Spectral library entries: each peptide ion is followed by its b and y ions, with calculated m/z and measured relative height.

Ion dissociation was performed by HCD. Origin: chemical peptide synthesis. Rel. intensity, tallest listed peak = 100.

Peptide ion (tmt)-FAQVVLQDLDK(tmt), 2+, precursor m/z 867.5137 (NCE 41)
376.28; 100 y(1)
377.24; 48 b(1)
448.28; 42 b(2)
491.30; 16 y(2)
576.33; 96 b(3)
604.39; 32 y(3)
675.40; 61 b(4)
719.41; 17 y(4)
774.47; 41 b(5)
847.47; 11 y(5)
887.56; 12 b(6)
960.56; 18 y(6)
1015.61; 6 b(7)
1059.62; 11 y(7)
1130.64; 11 b(8)
1158.69; 5 y(8)
1286.75; 3 y(9)
1358.75; 4 b(10)

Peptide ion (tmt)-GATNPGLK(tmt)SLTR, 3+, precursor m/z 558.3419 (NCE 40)
175.12; 73 y(1)
276.17; 9 y(2)
287.19; 16 b(1)
358.23; 25 b(2)
389.25; 5 y(3)
459.28; 32 b(3)
473.82; 3 y(6)²⁺
476.28; 17 y(4)
502.33; 4 y(7)²⁺
550.85; 42 y(8)²⁺
573.32; 100 b(4)
599.37; 31 b(8)²⁺
607.87; 10 y(9)²⁺
642.89; 24 b(9)²⁺
658.40; 11 y(10)²⁺
670.37; 3 b(5)
693.92; 9 y(11)²⁺
699.43; 10 b(10)²⁺
727.39; 24 b(6)
749.95; 32 b(11)²⁺
833.54; 8 y(5)
840.48; 12 b(7)
1003.65; 10 y(7)
1100.70; 31 y(8)
1197.74; 3 b(8)
1214.74; 8 y(9)

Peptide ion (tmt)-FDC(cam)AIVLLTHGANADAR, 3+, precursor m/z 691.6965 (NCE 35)
175.12; 9 y(1)
246.16; 100 y(2)
361.18; 2 y(3)
377.24; 4 b(1)
406.19; 25 y(8)²⁺
432.22; 1 y(4)
456.72; 10 y(9)²⁺
492.27; 10 b(2)
513.26; 3 y(10)²⁺
546.26; 5 y(5)
569.80; 3 y(11)²⁺
617.30; 11 y(6)
619.34; 2 y(12)²⁺
652.30; 12 b(3)
674.32; 67 y(7)
700.38; 2 b(10)²⁺
723.33; 62 b(4)
728.89; 5 b(11)²⁺
764.41; 2 b(12)²⁺
811.38; 42 y(8)
821.43; 5 b(13)²⁺
836.42; 84 b(5)
856.95; 1 b(14)²⁺
912.43; 45 y(9)
914.47; 18 b(15)²⁺
935.49; 77 b(6)
1025.51; 24 y(10)
1048.57; 41 b(7)
1138.60; 17 y(11)
1161.65; 11 b(8)
1237.66; 8 y(12)
1262.70; 7 b(9)
1350.75; 1 y(13)

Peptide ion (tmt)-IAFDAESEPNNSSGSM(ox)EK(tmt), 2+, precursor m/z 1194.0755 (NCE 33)
343.25; 50 b(1)
376.28; 35 y(1)
414.29; 42 b(2)
505.32; 15 y(2)
561.36; 23 b(3)
652.35; 4 y(3)
676.39; 100 b(4)
739.39; 4 y(4)
747.42; 21 b(5)
796.41; 8 y(5)
876.47; 39 b(6)
883.44; 8 y(6)
963.50; 21 b(7)
970.47; 8 y(7)
1084.51; 5 y(8)
1092.54; 66 b(8)
1295.61; 24 y(10)
1303.64; 3 b(10)
1417.68; 2 b(11)
1424.65; 2 y(11)
1511.68; 3 y(12)
1648.77; 4 b(14)
1711.76; 3 y(14)

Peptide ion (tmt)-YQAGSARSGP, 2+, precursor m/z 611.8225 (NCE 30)
116.07; 35 y(1)
173.09; 34 y(2)
260.12; 16 y(3)
393.23; 59 b(1)
482.26; 100 b(7)²⁺
487.26; 7 y(5)
521.29; 38 b(2)
525.78; 28 b(8)²⁺
554.29; 36 b(9)²⁺
574.29; 6 y(6)
592.33; 24 b(3)
631.32; 32 y(7)
649.35; 19 b(4)
702.35; 44 y(8)
736.38; 23 b(5)
807.42; 21 b(6)
830.41; 62 y(9)

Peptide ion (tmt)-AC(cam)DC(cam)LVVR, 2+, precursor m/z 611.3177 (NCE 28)
175.12; 65 y(1)
274.19; 6 y(2)
301.21; 14 b(1)
373.26; 3 y(3)
461.24; 3 b(2)
486.34; 4 y(4)
576.26; 95 b(3)
646.37; 100 y(5)
736.30; 9 b(4)
849.38; 27 b(5)
921.43; 13 y(7)
948.45; 33 b(6)
1047.52; 28 b(7)

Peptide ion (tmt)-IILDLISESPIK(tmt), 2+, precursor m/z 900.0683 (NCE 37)
343.25; 65 b(1)
376.28; 55 y(1)
456.34; 51 b(2)
489.36; 4 y(2)
569.42; 24 b(3)
586.41; 66 y(3)
673.44; 46 y(4)
684.45; 100 b(4)
797.53; 51 b(5)
802.49; 13 y(5)
889.52; 51 y(6)
910.62; 35 b(6)
997.65; 12 b(7)
1002.60; 22 y(7)
1115.69; 25 y(8)
1126.69; 12 b(8)
1213.72; 16 b(9)
1230.71; 17 y(9)
1343.80; 16 y(10)
1423.86; 3 b(11)
1456.88; 15 y(11)

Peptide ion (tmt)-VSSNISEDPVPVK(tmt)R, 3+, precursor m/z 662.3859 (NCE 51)
175.12; 71 y(1)
266.69; 1 y(2)²⁺
329.24; 54 b(1)
364.75; 20 y(4)²⁺
414.29; 5 y(5)²⁺
416.27; 40 b(2)
462.81; 10 y(6)²⁺
503.30; 44 b(3)
520.33; 3 y(7)²⁺
532.38; 5 y(2)
617.35; 100 b(4)
631.45; 2 y(3)
728.50; 32 y(4)
730.43; 9 b(5)
817.46; 6 b(6)
827.57; 3 y(5)
924.62; 14 y(6)
946.50; 2 b(7)
1061.53; 6 b(8)

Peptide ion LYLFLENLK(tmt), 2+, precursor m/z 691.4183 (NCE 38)
277.15; 100 b(2)
376.28; 69 y(1)
390.24; 22 b(3)
489.36; 31 y(2)
603.40; 44 y(3)
732.45; 60 y(4)
845.53; 34 y(5)
992.60; 19 y(6)
1105.68; 5 y(7)

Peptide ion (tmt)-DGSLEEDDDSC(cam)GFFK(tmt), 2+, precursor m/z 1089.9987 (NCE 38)
345.20; 72 b(1)
376.28; 100 y(1)
402.22; 20 b(2)
489.25; 66 b(3)
523.34; 60 y(2)
602.33; 35 b(4)
670.41; 20 y(3)
727.43; 26 y(4)
731.38; 54 b(5)
860.42; 21 b(6)
887.46; 16 y(5)
974.50; 53 y(6)
975.45; 55 b(7)
1089.52; 32 y(7)
1090.47; 83 b(8)
1204.55; 15 y(8)
1205.50; 49 b(9)
1292.53; 6 b(10)
1319.58; 7 y(9)
1448.62; 6 y(10)
1452.56; 7 b(11)
1509.58; 6 b(12)

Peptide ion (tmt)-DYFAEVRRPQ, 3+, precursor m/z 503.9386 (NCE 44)
147.08; 13 y(1)
244.13; 34 y(2)
328.20; 29 y(5)²⁺
345.20; 100 b(1)
400.23; 12 y(3)
501.78; 3 y(8)²⁺
508.26; 100 b(2)
555.79; 5 b(7)²⁺
583.31; 11 y(9)²⁺
655.33; 50 b(3)
726.37; 22 b(4)
855.41; 13 b(5)